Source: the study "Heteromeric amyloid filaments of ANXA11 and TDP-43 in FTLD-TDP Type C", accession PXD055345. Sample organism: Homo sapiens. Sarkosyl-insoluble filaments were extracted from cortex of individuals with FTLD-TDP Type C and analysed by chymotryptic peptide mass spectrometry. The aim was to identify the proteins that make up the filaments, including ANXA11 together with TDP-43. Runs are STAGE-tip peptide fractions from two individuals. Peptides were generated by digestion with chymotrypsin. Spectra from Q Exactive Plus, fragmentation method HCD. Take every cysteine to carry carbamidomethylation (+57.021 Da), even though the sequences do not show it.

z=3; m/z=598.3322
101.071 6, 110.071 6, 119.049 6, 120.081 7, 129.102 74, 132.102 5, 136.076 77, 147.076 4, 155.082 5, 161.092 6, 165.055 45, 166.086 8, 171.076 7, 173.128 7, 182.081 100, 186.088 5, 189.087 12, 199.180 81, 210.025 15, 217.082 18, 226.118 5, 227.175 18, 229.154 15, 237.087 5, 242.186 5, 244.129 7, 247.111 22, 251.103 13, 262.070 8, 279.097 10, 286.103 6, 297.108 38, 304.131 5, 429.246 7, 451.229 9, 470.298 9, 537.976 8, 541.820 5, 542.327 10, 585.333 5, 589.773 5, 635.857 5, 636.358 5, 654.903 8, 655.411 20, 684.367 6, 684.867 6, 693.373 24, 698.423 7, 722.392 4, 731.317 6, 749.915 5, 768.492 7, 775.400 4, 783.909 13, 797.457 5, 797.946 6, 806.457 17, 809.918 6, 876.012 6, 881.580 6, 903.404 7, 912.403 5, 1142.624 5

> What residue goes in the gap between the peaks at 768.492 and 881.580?
Observed 113.088, residue mass 113.084, matched to leucine or isoleucine (L/I).

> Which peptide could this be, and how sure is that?
LIKDGKLIKNNASTDY
ID confidence: 99%
Other contenders: none close

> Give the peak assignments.
182.081 y1 | 297.108 y2 | 912.403 y8 | 783.909 y14 2+ | 227.175 b2 | 470.298 b4 | 655.411 b6 | 768.492 b7 | 881.580 b8 | 654.903 b12 2+ | 698.423 b13 2+ | 806.457 b15 2+ | 279.097 y2-H2O | 775.400 y14-NH3 2+ | 797.457 b15-H2O 2+ | 797.946 b15-NH3 2+ | 199.180 a2 | 161.092 int ST-CO | 171.076 int ST-H2O | 186.088 int NA | 189.087 int ST | 217.082 int TD | 242.186 int IK | 244.129 int KD | 429.246 int KDGK | 136.076 imm(Y)

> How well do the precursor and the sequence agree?
From the calculated m/z, 598.3316, an error of +1.0 ppm follows.